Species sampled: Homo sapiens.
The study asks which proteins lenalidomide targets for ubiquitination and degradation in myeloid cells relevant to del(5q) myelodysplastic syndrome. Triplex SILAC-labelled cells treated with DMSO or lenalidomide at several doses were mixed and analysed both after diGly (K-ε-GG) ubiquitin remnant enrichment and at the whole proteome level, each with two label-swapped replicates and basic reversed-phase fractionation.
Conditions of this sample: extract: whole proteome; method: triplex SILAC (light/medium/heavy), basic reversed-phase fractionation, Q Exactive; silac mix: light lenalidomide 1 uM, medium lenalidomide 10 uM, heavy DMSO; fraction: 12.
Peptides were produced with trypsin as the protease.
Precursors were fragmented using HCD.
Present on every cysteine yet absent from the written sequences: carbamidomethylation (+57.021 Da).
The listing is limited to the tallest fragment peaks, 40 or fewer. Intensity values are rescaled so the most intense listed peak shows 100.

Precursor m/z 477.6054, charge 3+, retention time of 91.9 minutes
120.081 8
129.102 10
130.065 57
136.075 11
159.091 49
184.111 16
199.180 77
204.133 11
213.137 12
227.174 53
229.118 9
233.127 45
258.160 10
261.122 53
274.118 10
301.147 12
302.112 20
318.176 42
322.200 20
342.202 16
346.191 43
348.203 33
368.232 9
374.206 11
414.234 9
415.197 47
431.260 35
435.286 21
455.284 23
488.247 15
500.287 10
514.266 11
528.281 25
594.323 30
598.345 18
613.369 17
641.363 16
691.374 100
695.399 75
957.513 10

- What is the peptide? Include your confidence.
  LILDWVPYINGK, probability 99%

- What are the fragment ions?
  129.102 = y1-H2O+, 136.075 = Y immonium, 159.091 = W immonium, 199.180 = a2+, 204.133 = y2+, 227.174 = b2+, 229.118 = internal LD, 233.127 = internal PY-CO, 261.122 = internal PY, 274.118 = internal DW-CO, 301.147 = y3-NH3+, 302.112 = internal DW, 318.176 = y3+, 342.202 = internal ILD, 346.191 = y6++, 374.206 = internal PYI, 414.234 = y4-NH3+, 415.197 = internal LDW, 431.260 = y4+, 455.284 = b4+, 488.247 = internal PYIN, 514.266 = internal LDWV, 528.281 = internal ILDW, 594.323 = y5+, 613.369 = a5+, 641.363 = b5+, 691.374 = y6+